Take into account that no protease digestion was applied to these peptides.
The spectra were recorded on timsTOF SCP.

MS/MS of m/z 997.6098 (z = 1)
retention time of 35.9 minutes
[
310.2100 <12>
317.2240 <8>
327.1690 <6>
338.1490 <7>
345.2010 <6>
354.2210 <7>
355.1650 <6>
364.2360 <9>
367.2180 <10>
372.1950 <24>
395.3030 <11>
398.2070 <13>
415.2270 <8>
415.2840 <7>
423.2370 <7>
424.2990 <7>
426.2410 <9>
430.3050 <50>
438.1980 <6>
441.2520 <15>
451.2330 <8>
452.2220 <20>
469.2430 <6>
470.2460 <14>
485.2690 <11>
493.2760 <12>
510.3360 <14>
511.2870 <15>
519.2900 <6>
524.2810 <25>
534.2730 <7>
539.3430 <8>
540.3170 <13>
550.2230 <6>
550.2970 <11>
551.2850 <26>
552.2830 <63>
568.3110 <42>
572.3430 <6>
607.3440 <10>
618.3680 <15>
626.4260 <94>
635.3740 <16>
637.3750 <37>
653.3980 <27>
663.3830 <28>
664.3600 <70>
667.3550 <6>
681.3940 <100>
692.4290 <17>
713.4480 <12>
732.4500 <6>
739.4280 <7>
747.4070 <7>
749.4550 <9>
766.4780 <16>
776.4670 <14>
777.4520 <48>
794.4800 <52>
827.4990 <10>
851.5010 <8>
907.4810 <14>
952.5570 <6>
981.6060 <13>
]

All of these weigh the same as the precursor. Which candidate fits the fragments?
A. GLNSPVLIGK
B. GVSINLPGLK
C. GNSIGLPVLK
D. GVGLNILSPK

A, which is GLNSPVLIGK.

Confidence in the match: 99%
Ion assignments: 681.39 -> b(7)+; 626.43 -> y(6)+; 664.36 -> b(7)-NH3+; 794.48 -> b(8)+; 430.31 -> y(4)+; 777.45 -> b(8)-NH3+; 568.31 -> b(6)+; 663.38 -> b(7)-H2O+; 653.40 -> a(7)+; 551.29 -> b(6)-NH3+; 372.20 -> b(4)+; 452.22 -> b(5)-NH3+; 766.48 -> a(8)+; 441.25 -> a(5)+; 776.47 -> b(8)-H2O+; 398.21 -> int. NSPV; 540.32 -> a(6)+; 713.45 -> y(7)+; 310.21 -> int. PVL; 550.30 -> b(6)-H2O+; 827.50 -> y(8)+; 451.23 -> b(5)-H2O+; 851.50 -> b(9)+; 317.22 -> y(3)+; 469.24 -> b(5)+